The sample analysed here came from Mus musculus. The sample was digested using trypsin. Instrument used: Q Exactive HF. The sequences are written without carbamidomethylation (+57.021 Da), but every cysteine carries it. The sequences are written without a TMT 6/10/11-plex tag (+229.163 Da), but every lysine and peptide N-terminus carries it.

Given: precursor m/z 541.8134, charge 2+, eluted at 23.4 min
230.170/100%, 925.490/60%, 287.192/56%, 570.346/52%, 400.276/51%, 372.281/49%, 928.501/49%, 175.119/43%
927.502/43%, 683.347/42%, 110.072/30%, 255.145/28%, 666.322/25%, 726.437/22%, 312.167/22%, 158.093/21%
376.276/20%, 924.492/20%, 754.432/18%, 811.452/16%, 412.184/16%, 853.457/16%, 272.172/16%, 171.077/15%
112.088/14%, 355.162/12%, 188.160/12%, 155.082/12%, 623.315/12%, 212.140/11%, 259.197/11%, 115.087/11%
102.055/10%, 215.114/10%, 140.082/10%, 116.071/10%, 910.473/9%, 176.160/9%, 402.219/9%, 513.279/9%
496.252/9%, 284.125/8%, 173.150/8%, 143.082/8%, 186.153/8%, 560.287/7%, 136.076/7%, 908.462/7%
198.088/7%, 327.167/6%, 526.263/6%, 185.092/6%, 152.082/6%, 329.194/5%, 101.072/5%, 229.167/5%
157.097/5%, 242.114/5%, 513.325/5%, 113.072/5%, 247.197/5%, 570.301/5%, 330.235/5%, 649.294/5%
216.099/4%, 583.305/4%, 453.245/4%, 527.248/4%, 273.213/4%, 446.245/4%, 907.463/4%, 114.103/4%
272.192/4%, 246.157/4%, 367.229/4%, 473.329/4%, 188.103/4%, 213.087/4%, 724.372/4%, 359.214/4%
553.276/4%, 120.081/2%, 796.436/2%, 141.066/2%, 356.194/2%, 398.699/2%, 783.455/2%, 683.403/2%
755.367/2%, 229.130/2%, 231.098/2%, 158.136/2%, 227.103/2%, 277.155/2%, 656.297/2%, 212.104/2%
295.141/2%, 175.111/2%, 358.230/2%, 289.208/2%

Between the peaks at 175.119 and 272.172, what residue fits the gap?
Subtraction gives 97.053, which matches the residue mass of proline (P) (97.053).

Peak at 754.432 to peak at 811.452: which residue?
A gap of 57.020 fits glycine (G), residue mass 57.021.

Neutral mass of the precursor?
Subtract 1.00728 from the m/z and multiply the result by 2: 1081.612 Da.

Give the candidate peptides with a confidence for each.
  GLPGEAGPR, 99%

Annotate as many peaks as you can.
ion	m/z
y1	175.119
y2	272.172
y3	329.194
y7	683.347
y8	796.436
b1	287.192
b2	400.276
b6	754.432
b7	811.452
y1-NH3	158.093
y2-NH3	255.145
y3-NH3	312.167
y7-NH3	666.322
a1	259.197
a2	372.281
a6	726.437
a7	783.455
int(PGE)	284.125
int(PGEA)	355.162
int(PGEAG)	412.184
E immonium	102.055
R-NH3 immonium	112.088
cleaved tag	230.170

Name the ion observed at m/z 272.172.
The peak at m/z 272.172 is y2: the last 2 residues (PR), charge 1+.

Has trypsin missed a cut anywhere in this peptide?
No, none.

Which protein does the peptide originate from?
Collagen alpha-1(XI) chain (Col11a1, Q61245), residues 641 to 649.